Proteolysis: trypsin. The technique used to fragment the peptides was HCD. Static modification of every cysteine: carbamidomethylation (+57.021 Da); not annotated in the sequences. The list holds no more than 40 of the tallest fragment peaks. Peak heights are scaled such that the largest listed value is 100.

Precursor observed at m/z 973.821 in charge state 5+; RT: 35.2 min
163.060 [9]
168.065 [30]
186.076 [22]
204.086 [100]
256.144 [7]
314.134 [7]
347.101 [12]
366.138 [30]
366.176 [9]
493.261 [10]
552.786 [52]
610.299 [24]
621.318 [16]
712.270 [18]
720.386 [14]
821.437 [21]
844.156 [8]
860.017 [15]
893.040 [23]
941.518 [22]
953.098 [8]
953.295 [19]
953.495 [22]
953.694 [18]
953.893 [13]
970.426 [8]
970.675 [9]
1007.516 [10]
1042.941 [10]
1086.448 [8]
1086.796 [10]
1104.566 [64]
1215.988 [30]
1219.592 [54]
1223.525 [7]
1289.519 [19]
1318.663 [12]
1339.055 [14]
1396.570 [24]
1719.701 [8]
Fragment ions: no assignments
Proposed peptides: unidentified
Neutral mass: 4864.069 Da